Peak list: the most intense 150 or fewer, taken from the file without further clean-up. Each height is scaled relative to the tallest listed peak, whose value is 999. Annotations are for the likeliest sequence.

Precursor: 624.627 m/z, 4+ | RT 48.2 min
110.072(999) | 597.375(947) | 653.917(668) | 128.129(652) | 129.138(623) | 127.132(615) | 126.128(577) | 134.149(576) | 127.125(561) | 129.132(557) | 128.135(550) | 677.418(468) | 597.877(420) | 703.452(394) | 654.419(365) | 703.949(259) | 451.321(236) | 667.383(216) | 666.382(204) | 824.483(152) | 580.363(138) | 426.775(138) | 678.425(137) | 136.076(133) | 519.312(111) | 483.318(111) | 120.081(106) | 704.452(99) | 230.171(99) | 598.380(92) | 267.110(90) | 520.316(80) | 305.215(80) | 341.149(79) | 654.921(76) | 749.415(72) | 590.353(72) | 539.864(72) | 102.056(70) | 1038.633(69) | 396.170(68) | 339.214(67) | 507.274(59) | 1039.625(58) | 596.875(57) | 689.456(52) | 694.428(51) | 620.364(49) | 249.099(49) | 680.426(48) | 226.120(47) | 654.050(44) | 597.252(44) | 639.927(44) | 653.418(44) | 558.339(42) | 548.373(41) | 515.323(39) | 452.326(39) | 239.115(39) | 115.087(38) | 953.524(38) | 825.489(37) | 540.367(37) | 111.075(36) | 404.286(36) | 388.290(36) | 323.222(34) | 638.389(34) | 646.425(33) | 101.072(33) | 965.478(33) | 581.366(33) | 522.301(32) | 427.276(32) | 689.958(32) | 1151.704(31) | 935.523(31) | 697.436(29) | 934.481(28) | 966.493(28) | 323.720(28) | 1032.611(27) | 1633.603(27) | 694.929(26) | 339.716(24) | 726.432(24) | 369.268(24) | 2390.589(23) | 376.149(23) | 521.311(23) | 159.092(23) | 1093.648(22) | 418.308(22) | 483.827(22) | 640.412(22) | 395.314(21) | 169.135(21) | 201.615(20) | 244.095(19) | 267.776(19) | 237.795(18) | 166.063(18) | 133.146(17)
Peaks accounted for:
| m/z | ion |
|---|---|
| 451.321 | y1 +K[TMTpro] |
| 580.363 | y2 +E |
| 677.418 | y3 +P |
| 339.214 | y3²⁺ |
| 824.483 | y4 +F |
| 953.524 | y5 +E |
| 369.268 | b1²⁺ +[TMTpro]-K[TMTpro] |
| 426.775 | b2²⁺ +D |
| 483.318 | b3²⁺ +I |
| 539.864 | b4²⁺ +L |
| 597.375 | b5²⁺ +D |
| 653.917 | b6²⁺ +L |
| 703.452 | b7²⁺ +V |
| 935.523 | y5-H2O |
| 620.364 | parent-NH3⁴⁺ |
| 239.115 | int HE-CO |
| 249.099 | int HE-H2O |
| 267.110 | int HE |
| 102.056 | immonium E |
| 110.072 | immonium H |
| 120.081 | immonium F |
| 305.215 | cleaved tag |
| 126.128 | tag reporter |
| 127.125 | tag reporter |
| 127.132 | tag reporter |
| 128.129 | tag reporter |
| 128.135 | tag reporter |
| 129.132 | tag reporter |
| 129.138 | tag reporter |
| 133.146 | tag reporter |
| 134.149 | tag reporter |
| 111.075 | immonium H 13C |
| 339.716 | y3²⁺ 13C |
| 427.276 | b2²⁺ 13C |
| 452.326 | y1 13C |
| 540.367 | b4²⁺ 13C |
| 581.366 | y2 13C |
| 597.877 | b5²⁺ 13C |
| 598.380 | b5²⁺ 13C2 |
| 654.419 | b6²⁺ 13C |
| 654.921 | b6²⁺ 13C2 |
| 678.425 | y3 13C |
| 703.949 | b7²⁺ 13C |
| 704.452 | b7²⁺ 13C2 |
| 825.489 | y4 13C |
Peptide call: [TMTpro]-K[TMTpro]DILDLVHEFPEK[TMTpro]
Estimated confidence: very high, 99%
Molecular formula: C97[13C]21H190N20[15N]6O31
Monoisotopic mass: 2494.4617 Da
Bonds covered: 12 of 12
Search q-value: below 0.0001
From protein: Oxidoreductase NAD-binding domain-containing protein 1 (Oxnad1, Q8VE38)
Protein positions: 225-237
Taxon: Mus musculus
Precursor neutral mass: 2494.479 Da
Order not fixed by the main ion series: none

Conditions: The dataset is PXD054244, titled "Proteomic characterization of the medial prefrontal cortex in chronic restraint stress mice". The sample was taken from Mus musculus. Recorded for this sample: material: medial prefrontal cortex. Digested with trypsin. Source instrument: Orbitrap Fusion Lumos.